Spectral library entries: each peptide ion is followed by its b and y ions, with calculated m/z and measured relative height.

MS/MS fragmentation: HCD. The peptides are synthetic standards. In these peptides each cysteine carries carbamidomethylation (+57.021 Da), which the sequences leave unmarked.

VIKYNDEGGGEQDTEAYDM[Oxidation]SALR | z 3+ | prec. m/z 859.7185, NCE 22
```
175.119 | 146 "y1"
213.160 | 129 "b2"
288.203 | 110 "y2"
341.255 | 58 "b3"
354.671 | 33 "y6(2+)"
359.240 | 62 "y3"
436.203 | 186 "y7(2+)"
446.272 | 165 "y4"
471.721 | 152 "y8(2+)"
504.318 | 43 "b4"
536.242 | 45 "y9(2+)"
581.772 | 72 "b11(2+)"
586.766 | 101 "y10(2+)"
593.308 | 182 "y5"
618.361 | 86 "b5"
644.280 | 31 "y11(2+)"
645.802 | 139 "b12(2+)"
703.315 | 300 "b13(2+)"
708.334 | 840 "y6"
733.388 | 107 "b6"
753.839 | 281 "b14(2+)"
801.341 | 69 "y14(2+)"
818.360 | 439 "b15(2+)"
829.852 | 46 "y15(2+)"
853.879 | 338 "b16(2+)"
858.362 | 91 "y16(2+)"
862.430 | 166 "b7"
871.398 | 999 "y7"
919.452 | 62 "b8"
935.411 | 92 "b17(2+)"
942.435 | 971 "y8"
976.473 | 46 "b9"
980.397 | 47 "y18(2+)"
992.924 | 48 "b18(2+)"
1033.495 | 59 "b10"
1037.419 | 40 "y19(2+)"
1066.442 | 27 "b19(2+)"
1071.478 | 363 "y9"
1109.958 | 23 "b20(2+)"
1118.950 | 62 "y20(2+)"
1145.476 | 40 "b21(2+)"
1162.537 | 185 "b11"
1172.525 | 204 "y10"
1182.998 | 155 "y21(2+)"
1202.018 | 21 "b22(2+)"
1287.552 | 235 "y11"
1290.596 | 95 "b12"
1405.623 | 117 "b13"
1415.611 | 52 "y12"
1506.671 | 42 "b14"
1635.713 | 42 "b15"
1706.750 | 31 "b16"
```

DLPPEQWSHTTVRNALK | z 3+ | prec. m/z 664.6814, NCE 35
```
147.113 | 705 "y1"
229.118 | 321 "b2"
260.197 | 116 "y2"
326.171 | 48 "b3"
331.234 | 29 "y3"
445.277 | 28 "y4"
451.775 | 45 "y8(2+)"
520.304 | 82 "y9(2+)"
563.820 | 43 "y10(2+)"
596.275 | 23 "b10(2+)"
601.378 | 62 "y5"
656.860 | 117 "y11(2+)"
700.446 | 61 "y6"
720.889 | 187 "y12(2+)"
785.410 | 189 "y13(2+)"
801.494 | 179 "y7"
833.937 | 999 "y14(2+)"
882.463 | 913 "y15(2+)"
902.542 | 186 "y8"
1039.601 | 87 "y9"
1126.633 | 97 "y10"
1312.712 | 32 "y11"
```

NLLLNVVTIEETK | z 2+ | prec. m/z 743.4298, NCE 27
```
147.113 | 23 "y1"
228.134 | 675 "b2"
248.160 | 70 "y2"
341.218 | 999 "b3"
377.203 | 54 "y3"
454.302 | 123 "b4"
506.246 | 146 "y4"
568.345 | 51 "b5"
619.330 | 89 "y5"
629.866 | 28 "y11(2+)"
667.414 | 138 "b6"
720.377 | 333 "y6"
766.482 | 15 "b7"
819.446 | 677 "y7"
867.530 | 12 "b8"
918.514 | 262 "y8"
980.614 | 5 "b9"
1032.557 | 903 "y9"
1109.656 | 8 "b10"
1145.641 | 938 "y10"
1258.725 | 541 "y11"
```

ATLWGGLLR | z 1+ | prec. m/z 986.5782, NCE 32
```
175.119 | 999 "y1"
458.309 | 72 "y4"
472.255 | 168 "b4"
515.330 | 164 "y5"
529.277 | 182 "b5"
586.298 | 260 "b6"
699.382 | 263 "b7"
701.409 | 151 "y6"
```

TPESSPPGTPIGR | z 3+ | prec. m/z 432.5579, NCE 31
```
175.119 | 463 "y1"
199.108 | 214 "b2"
221.642 | 500 "y4(2+)"
232.140 | 253 "y2"
328.150 | 80 "b3"
345.224 | 403 "y3"
349.203 | 67 "y7(2+)"
415.182 | 163 "b4"
442.277 | 999 "y4"
543.325 | 107 "y5"
600.346 | 218 "y6"
697.399 | 429 "y7"
```

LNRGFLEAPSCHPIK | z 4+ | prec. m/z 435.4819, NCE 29
```
147.113 | 208 "y1"
179.128 | 17 "y3(2+)"
260.197 | 41 "y2"
280.146 | 88 "y7(3+)"
294.666 | 12 "b5(2+)"
303.825 | 11 "y8(3+)"
327.673 | 16 "y5(2+)"
351.208 | 17 "b6(2+)"
357.250 | 208 "y3"
371.189 | 54 "y6(2+)"
384.235 | 26 "b3"
415.730 | 17 "b7(2+)"
419.716 | 999 "y7(2+)"
441.257 | 46 "b4"
455.234 | 174 "y8(2+)"
494.309 | 48 "y4"
519.755 | 27 "y9(2+)"
542.612 | 21 "y14(3+)"
543.291 | 25 "b10(2+)"
588.325 | 539 "b5"
654.339 | 99 "y5"
701.409 | 134 "b6"
741.371 | 283 "y6"
756.393 | 15 "y13(2+)"
830.452 | 106 "b7"
838.424 | 288 "y7"
901.489 | 22 "b8"
909.461 | 43 "y8"
1038.504 | 12 "y9"
```

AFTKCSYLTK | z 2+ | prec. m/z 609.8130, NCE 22
```
147.113 | 241 "y1"
219.113 | 268 "b2"
248.160 | 280 "y2"
320.160 | 131 "b3"
361.245 | 85 "y3"
448.255 | 34 "b4"
450.236 | 157 "y7(2+)"
500.760 | 999 "y8(2+)"
536.760 | 73 "b9(2+)"
574.294 | 222 "y9(2+)"
608.286 | 70 "b5"
611.340 | 98 "y5"
771.371 | 505 "y6"
858.381 | 48 "b7"
899.466 | 259 "y7"
971.466 | 201 "b8"
1000.513 | 413 "y8"
1072.513 | 187 "b9"
```

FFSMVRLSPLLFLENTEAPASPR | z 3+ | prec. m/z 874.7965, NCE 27
```
175.119 | 26 "y1"
264.150 | 39 "y5(2+)"
272.172 | 250 "y2"
295.144 | 70 "b2"
359.204 | 123 "y3"
382.176 | 34 "b3"
430.241 | 29 "y4"
484.755 | 12 "b8(2+)"
527.294 | 999 "y5"
533.281 | 49 "b9(2+)"
589.823 | 142 "b10(2+)"
592.799 | 21 "y11(2+)"
598.331 | 529 "y6"
646.365 | 353 "b11(2+)"
666.333 | 15 "y12(2+)"
719.899 | 332 "b12(2+)"
727.373 | 470 "y7"
768.386 | 34 "b6"
776.441 | 109 "b13(2+)"
827.944 | 20 "y15(2+)"
828.421 | 284 "y8"
840.963 | 60 "b14(2+)"
881.470 | 41 "b7"
897.984 | 16 "b15(2+)"
942.464 | 380 "y9"
948.508 | 101 "b16(2+)"
968.502 | 199 "b8"
1013.029 | 22 "b17(2+)"
1048.548 | 20 "b18(2+)"
1071.506 | 317 "y10"
1164.623 | 37 "y21(2+)"
1178.639 | 166 "b10"
1184.591 | 102 "y11"
1291.723 | 354 "b11"
1331.659 | 52 "y12"
1438.792 | 183 "b12"
1551.876 | 79 "b13"
1680.918 | 45 "b14"
```

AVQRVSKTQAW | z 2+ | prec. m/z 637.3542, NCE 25
```
171.113 | 94 "b2"
205.097 | 71 "y1"
276.134 | 153 "y2"
404.193 | 122 "y3"
455.272 | 82 "b4"
499.791 | 407 "b9(2+)"
505.241 | 147 "y4"
535.309 | 999 "b10(2+)"
552.301 | 113 "y9(2+)"
554.341 | 180 "b5"
633.336 | 42 "y5"
641.373 | 317 "b6"
720.367 | 57 "y6"
769.468 | 371 "b7"
870.516 | 181 "b8"
998.574 | 166 "b9"
```

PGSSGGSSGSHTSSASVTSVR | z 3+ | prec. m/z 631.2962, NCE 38
```
155.081 | 856 "b2"
175.119 | 360 "y1"
242.114 | 354 "b3"
274.187 | 59 "y2"
329.146 | 81 "b4"
361.219 | 150 "y3"
386.167 | 23 "b5"
443.188 | 14 "b6"
449.686 | 152 "b11(2+)"
462.267 | 254 "y4"
500.210 | 89 "b12(2+)"
530.221 | 21 "b7"
561.336 | 139 "y5"
566.291 | 150 "y11(2+)"
587.242 | 21 "b14(2+)"
609.807 | 30 "y12(2+)"
638.318 | 52 "y13(2+)"
648.367 | 393 "y6"
666.277 | 26 "b16(2+)"
681.834 | 126 "y14(2+)"
719.405 | 291 "y7"
725.350 | 53 "y15(2+)"
753.861 | 112 "y16(2+)"
761.306 | 86 "b10"
782.372 | 223 "y17(2+)"
806.437 | 501 "y8"
825.888 | 204 "y18(2+)"
869.404 | 138 "y19(2+)"
893.469 | 999 "y9"
897.914 | 338 "y20(2+)"
994.516 | 828 "y10"
1131.575 | 201 "y11"
1218.607 | 68 "y12"
1275.629 | 93 "y13"
1362.661 | 51 "y14"
```